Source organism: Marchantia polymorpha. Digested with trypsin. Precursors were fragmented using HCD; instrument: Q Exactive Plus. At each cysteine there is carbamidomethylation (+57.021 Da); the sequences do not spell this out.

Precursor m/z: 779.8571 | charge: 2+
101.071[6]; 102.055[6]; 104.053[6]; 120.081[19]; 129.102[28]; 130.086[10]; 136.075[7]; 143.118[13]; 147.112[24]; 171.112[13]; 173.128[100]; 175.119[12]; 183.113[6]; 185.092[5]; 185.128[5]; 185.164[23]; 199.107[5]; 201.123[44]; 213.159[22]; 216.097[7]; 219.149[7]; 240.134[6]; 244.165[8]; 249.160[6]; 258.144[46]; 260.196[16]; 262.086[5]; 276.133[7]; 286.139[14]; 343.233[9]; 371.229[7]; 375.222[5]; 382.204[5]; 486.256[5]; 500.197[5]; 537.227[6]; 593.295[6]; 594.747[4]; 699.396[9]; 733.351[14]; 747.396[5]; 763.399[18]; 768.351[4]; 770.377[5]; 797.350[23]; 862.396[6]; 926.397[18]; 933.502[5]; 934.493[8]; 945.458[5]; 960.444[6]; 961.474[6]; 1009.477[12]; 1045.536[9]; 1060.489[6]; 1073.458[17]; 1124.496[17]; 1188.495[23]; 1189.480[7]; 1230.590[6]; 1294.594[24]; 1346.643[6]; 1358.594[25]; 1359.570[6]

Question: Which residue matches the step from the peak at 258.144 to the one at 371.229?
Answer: Delta = 113.085; match: leucine or isoleucine (L/I) (residue mass 113.084).

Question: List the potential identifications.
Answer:
- TVGLDFEGM[+15.9949]M[+15.9949]ADIK 0.99

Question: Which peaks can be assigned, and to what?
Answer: imm. E = 102.055, imm. M = 104.053, imm. F = 120.081, y1-H2O = 129.102, y1-NH3 = 130.086, internal-GL-CO = 143.118, y1 = 147.112, internal-GL = 171.112, a2 = 173.128, b2-H2O = 183.113, b2 = 201.123, b3-H2O = 240.134, b3 = 258.144, y2 = 260.196, internal-GLD = 286.139, a4 = 343.233, b4 = 371.229, y3 = 375.222, b5 = 486.256, y5 = 593.295, y10++ = 594.747, y7-CH4SO = 733.351, y7 = 797.350, y8-CH4SO = 862.396, y8 = 926.397, y9 = 1073.458, y10-CH4SO = 1124.496, y10 = 1188.495, y12-CH4SO = 1294.594, y12 = 1358.594

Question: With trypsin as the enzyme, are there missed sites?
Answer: Zero.